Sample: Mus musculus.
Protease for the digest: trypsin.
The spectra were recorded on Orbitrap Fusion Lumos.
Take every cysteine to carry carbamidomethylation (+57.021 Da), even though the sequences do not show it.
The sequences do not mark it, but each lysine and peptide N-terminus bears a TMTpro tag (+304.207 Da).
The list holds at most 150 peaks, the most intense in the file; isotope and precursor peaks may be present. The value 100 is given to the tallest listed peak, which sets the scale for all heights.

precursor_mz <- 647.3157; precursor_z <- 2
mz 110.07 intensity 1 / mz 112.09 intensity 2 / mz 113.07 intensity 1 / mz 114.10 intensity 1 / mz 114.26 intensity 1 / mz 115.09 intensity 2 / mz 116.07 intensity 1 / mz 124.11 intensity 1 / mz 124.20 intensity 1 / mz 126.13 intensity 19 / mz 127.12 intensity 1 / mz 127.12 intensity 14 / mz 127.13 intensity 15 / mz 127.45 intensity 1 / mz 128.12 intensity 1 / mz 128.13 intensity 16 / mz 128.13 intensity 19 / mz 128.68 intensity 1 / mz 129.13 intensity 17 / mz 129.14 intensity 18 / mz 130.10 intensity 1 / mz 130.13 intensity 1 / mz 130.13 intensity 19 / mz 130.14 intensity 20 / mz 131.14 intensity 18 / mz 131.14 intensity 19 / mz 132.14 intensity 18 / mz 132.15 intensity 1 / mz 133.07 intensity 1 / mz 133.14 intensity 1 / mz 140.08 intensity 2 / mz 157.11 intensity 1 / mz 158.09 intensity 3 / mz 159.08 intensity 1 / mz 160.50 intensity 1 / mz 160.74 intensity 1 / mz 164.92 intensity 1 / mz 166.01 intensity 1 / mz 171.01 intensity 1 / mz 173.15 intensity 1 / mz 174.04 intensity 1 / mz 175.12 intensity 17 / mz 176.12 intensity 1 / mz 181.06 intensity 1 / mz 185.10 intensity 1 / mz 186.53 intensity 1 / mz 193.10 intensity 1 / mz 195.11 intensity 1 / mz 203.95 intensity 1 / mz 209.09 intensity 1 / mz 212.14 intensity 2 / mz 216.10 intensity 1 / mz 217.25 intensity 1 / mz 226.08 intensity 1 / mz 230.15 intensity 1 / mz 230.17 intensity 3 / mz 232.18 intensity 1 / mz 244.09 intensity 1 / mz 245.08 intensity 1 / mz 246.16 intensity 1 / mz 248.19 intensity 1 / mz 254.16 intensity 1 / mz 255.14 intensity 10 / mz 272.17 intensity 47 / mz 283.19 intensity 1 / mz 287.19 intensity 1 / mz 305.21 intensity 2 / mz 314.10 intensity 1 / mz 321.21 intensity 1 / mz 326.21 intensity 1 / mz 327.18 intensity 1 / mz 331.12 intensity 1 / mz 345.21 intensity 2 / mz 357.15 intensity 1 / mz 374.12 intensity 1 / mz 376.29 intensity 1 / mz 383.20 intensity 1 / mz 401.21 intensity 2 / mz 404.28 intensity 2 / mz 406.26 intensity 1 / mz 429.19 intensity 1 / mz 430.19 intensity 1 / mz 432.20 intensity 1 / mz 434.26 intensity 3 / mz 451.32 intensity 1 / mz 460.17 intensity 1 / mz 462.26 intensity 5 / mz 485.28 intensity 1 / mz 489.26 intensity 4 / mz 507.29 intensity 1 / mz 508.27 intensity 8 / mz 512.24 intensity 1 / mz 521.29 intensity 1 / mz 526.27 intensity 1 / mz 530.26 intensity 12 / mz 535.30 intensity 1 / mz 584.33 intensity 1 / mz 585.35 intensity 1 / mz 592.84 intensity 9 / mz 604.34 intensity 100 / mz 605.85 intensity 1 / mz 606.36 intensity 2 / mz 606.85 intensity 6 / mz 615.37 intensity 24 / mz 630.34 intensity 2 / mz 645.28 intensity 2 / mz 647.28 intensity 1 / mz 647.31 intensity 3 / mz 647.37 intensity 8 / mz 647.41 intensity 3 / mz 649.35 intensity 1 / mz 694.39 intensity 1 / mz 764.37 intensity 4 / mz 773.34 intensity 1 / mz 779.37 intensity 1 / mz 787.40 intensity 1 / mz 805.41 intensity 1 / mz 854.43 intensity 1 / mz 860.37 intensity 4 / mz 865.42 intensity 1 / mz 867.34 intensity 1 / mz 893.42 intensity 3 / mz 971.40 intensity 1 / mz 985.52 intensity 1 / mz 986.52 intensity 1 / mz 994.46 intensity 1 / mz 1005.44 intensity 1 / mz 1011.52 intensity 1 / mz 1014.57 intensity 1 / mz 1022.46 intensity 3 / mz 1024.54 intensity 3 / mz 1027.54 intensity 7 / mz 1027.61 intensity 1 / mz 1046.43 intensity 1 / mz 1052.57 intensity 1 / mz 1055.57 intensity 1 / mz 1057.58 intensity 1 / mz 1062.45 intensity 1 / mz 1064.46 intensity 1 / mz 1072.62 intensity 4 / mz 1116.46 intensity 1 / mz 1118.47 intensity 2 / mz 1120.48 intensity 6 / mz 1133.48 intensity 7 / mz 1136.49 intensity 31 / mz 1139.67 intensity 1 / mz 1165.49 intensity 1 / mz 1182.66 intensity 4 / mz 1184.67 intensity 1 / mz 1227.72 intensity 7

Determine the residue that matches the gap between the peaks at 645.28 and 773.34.
The difference is 128.06, which corresponds to glutamine (Q), residue mass 128.06.

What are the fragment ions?
175.12: y1 +R
272.17: y2 +P
401.21: y3 +E
530.26: y4 +E
645.28: y5 +D
773.34: y6 +Q
860.37: y7 +S
434.26: b1 +E
521.29: b2 +S
649.35: b3 +Q
764.37: b4 +D
893.42: b5 +E
1022.46: b6 +E
157.11: y1-H2O
158.09: y1-NH3
254.16: y2-H2O
255.14: y2-NH3
383.20: y3-H2O
512.24: y4-H2O
1005.44: b6-NH3
406.26: a1
865.42: a5
994.46: a6
647.31: precursor²⁺
331.12: SQD internal
374.12: DEE internal
460.17: SQDE internal
112.09: Imm-R-NH3
305.21: cleaved tag
126.13: tag reporter
127.12: tag reporter
127.12: tag reporter
127.13: tag reporter
128.13: tag reporter
128.13: tag reporter
129.13: tag reporter
129.14: tag reporter
130.13: tag reporter
130.13: tag reporter
130.14: tag reporter
131.14: tag reporter
131.14: tag reporter
132.14: tag reporter
132.15: tag reporter
133.14: tag reporter
176.12: y1 iso1

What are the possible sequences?
ESQDEEPR
Probability: 0.99

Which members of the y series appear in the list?
y1, y2, y3, y4, y5, y6 and y7.

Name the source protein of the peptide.
Epidermal growth factor receptor kinase substrate 8-like protein 2 (Eps8l2, Q99K30), residues 241 to 248.

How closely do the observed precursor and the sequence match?
Referenced to the computed m/z of 647.3157, the error is -0.1 ppm.